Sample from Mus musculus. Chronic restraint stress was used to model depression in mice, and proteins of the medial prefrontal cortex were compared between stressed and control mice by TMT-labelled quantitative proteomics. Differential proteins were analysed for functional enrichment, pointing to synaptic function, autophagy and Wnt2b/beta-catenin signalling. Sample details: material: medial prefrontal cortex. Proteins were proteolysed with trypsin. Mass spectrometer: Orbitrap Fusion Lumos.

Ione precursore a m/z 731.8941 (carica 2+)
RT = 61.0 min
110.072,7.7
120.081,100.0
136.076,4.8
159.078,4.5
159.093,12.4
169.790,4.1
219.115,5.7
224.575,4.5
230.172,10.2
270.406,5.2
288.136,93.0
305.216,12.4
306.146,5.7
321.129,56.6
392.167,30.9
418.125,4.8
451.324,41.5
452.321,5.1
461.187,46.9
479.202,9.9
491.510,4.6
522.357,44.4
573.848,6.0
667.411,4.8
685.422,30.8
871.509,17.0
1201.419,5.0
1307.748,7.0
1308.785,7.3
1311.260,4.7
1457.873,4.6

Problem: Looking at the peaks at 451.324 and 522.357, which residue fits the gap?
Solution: A difference of 71.033 is observed; it matches alanine (A), residue mass 71.037.

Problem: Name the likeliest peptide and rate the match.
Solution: {"(ac)-MFASIWYAK(tmtpro)": "99%"}

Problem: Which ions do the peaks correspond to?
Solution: 120.081 F immonium, 288.136 int. FAS-H2O, 321.129 b2, 461.187 b4-H2O, 522.357 y2, 451.324 y1, 392.167 b3, 685.422 y3, 871.509 y4, 159.093 W immonium, 305.216 tag ion, 479.202 b4, 219.115 int. FA, 306.146 int. FAS, 667.411 y3-H2O, 136.076 Y immonium, 159.078 int. AS

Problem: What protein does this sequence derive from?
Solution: Isoform 6 of Disks large homolog 2 (Dlg2, Q91XM9-6), residues 1 to 9.

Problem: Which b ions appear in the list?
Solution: b2, b3 and b4.

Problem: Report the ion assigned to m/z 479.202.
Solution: That's b4 at m/z 479.202, in other words the first 4 residues (MFAS), charge 1+.